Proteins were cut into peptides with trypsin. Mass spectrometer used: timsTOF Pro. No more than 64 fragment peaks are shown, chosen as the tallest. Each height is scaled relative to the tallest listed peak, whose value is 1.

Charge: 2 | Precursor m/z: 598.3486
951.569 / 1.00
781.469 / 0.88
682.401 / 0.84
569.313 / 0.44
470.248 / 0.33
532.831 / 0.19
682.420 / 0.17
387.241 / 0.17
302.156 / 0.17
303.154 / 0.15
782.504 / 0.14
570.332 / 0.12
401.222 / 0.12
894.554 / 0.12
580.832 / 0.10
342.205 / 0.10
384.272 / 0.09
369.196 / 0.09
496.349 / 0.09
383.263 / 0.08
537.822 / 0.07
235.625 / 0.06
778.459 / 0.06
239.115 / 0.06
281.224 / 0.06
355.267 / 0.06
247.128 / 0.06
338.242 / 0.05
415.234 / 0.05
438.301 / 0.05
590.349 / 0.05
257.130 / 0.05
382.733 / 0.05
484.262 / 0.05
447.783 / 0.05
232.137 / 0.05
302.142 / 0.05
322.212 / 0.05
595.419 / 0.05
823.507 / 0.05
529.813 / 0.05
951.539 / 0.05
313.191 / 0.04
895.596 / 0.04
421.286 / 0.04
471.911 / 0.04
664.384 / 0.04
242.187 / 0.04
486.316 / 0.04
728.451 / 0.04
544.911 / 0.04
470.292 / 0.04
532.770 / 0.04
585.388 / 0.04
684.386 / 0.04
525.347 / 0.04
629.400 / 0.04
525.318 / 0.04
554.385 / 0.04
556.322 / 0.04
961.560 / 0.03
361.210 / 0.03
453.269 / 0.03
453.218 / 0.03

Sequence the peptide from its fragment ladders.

From precursor m/z 598.3486 and charge 2+, the neutral mass comes to 1194.683 Da.

y ions read from the C-terminal end; the starting point is water plus a proton (19.018):
y2 232.137: +213.119 = a gap that may be G + R, or N + V (this step gives no order)
y3 369.196: +137.059 = H
y4 470.248: +101.052 = T
y5 569.313: +99.065 = V
y6 682.401: +113.088 = L/I
y7 781.469: +99.068 = V
y8 894.554: +113.085 = L/I
y9 951.569: +57.015 = G
From the last y ion up to MH+: 244.12 = a gap that may be F + P, or L/I + M (this step gives no order)

Series: b; read from: N-terminus; start: a proton (1.007):
b? 302.156: +301.149 = a gap, not read here
b? 415.234: +113.078 = L/I

What the steps support is [gap 244.12]GLVLVTH[gap 213.119]; they leave the rest open. L = Leu or Ile.

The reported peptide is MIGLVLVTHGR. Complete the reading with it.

MI weighs 244.125, for the gap of 244.12.
GR weighs 213.123, for the gap of 213.119.
Calculated mass 1194.691 Da; observed 1194.683 Da.

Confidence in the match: probable
Matched peaks: y2 (232.137), y3 (369.196), y4 (470.248), y5 (569.313), y6 (682.401), y7 (781.469), y8 (894.554), y8^2+ (447.783), y9 (951.569), y10^2+ (532.831), b3 (302.156), b4 (415.234), y4-NH3 (453.218), y6-H2O (664.384), a4 (387.241), TH internal (239.115), IGLV internal (383.263)